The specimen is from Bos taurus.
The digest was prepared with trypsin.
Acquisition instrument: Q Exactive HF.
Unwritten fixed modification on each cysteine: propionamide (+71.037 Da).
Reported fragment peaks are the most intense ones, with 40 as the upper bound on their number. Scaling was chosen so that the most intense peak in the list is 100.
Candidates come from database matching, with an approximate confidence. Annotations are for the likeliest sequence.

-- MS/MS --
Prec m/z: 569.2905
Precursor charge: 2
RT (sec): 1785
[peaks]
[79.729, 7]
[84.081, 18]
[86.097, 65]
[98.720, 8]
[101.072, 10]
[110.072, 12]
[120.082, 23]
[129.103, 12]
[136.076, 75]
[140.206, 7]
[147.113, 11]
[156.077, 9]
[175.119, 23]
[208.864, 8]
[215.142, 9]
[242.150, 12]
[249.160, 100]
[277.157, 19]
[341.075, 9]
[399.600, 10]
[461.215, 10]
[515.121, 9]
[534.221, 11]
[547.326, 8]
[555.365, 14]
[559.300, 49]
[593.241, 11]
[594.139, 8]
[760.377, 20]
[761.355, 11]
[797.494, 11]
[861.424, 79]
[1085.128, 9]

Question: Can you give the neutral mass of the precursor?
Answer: 1136.566 Da, calculated as (m/z − 1.00728) × 2.

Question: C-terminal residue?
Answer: Arginine, R.

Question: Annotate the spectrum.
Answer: 175.119 is y1+, 559.300 is y4+, 760.377 is y6+, 861.424 is y7+, 277.157 is b2+, 249.160 is a2+, 86.097 is L/I immonium, 136.076 is Y immonium

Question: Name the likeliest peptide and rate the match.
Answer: YITSNPCIR (95%)

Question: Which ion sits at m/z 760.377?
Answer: That's y6+ at m/z 760.377, in other words the last 6 residues (SNPCIR), charge 1+.

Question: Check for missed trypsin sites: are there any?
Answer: No site was missed.

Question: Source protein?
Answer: Renalase, FAD dependent amine oxidase (RNLS, A0AAA9RSY3), residues 280 to 288.